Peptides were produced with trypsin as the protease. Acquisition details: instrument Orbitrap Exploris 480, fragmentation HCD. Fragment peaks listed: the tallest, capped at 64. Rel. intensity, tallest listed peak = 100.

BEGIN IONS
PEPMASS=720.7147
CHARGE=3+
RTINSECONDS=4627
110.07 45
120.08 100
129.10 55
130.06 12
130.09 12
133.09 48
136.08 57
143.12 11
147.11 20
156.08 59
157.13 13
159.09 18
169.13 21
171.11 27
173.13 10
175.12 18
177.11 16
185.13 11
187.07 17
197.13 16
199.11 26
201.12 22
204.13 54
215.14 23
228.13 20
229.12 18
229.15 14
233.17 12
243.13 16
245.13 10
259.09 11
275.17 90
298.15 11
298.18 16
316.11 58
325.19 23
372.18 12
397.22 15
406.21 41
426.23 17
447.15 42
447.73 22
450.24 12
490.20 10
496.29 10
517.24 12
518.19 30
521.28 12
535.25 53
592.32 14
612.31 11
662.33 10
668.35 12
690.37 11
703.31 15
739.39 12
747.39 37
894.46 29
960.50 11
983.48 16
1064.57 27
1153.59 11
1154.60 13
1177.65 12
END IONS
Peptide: TPVQWLEELGLFGGHVVAAH
How sure: 0.99
Competing matches: none close
Mods: none | Elemental formula: C101H150N26O27 | Explained intensity: 36% | Cleavages seen: 14 of 19 | Observed mass: 2159.122 Da | Termini: one end was not made by the enzyme
Matched peaks:
120.08	imm. F
156.08	y1
110.07	imm. H
747.39	y8
894.46	y9
1064.57	y11
171.11	a2
199.11	b2
325.19	internal PVQ
447.73	y9++
159.09	imm. W
426.23	b4
983.48	b8
298.18	b3
397.22	y4
372.18	internal LEE
1177.65	y12
1153.59	b10
298.15	y3
690.37	y7
612.31	b5
496.29	y5